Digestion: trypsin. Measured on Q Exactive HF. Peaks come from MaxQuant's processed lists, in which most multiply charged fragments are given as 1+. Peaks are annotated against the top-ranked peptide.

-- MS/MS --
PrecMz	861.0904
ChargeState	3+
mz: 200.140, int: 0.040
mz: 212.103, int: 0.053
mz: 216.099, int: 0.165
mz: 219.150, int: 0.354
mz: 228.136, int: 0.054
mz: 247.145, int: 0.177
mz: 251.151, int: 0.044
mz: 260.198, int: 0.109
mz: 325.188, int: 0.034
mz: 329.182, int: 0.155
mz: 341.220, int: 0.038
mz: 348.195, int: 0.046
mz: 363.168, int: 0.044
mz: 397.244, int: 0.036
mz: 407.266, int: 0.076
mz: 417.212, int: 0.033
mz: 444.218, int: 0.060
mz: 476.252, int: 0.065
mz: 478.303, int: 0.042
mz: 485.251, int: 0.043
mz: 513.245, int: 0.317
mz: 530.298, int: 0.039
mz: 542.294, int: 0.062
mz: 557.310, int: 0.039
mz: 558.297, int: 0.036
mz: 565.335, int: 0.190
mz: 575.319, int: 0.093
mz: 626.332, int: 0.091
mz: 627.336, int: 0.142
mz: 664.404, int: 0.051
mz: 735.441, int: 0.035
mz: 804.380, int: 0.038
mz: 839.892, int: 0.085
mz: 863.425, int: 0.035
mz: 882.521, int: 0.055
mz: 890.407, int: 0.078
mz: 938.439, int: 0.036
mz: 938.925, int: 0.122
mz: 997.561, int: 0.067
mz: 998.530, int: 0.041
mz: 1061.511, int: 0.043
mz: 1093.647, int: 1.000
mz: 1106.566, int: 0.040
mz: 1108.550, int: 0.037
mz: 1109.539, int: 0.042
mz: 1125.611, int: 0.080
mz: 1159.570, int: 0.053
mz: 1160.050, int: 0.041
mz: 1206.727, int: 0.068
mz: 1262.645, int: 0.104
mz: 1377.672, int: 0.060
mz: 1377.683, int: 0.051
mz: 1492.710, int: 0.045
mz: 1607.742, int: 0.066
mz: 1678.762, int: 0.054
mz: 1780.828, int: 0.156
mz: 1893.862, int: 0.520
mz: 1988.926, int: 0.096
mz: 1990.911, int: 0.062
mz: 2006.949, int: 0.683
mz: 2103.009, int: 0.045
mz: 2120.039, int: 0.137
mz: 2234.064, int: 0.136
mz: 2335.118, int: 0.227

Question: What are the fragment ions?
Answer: 200.140 NL-28 internal | 216.099 TN internal | 219.150 a2 | 228.136 NL internal | 247.145 b2 | 260.198 y2 | 329.182 TNL internal | 341.220 NLL internal | 348.195 b3 | 363.168 FTN internal | 407.266 y3 | 476.252 FTNL internal | 478.303 y4 | 557.310 b5-18 | 558.297 b5-17 | 565.335 y5 | 575.319 b5 | 664.404 y6 | 735.441 y7 | 804.380 y14^2 | 839.892 y15^2 | 890.407 y16^2 | 938.439 y17-18^2 | 938.925 y17-17^2 | 1262.645 y11 | 1377.683 y12 | 1492.710 y13 | 1607.742 y14 | 1678.762 y15 | 1893.862 y17 | 1988.926 y18-18 | 2006.949 y18 | 2103.009 y19-17 | 2120.039 y19 | 2234.064 y20 | 2335.118 y21

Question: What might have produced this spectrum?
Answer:
#1 VFTNLLNTADDDHQDFAVSAFLK (99%)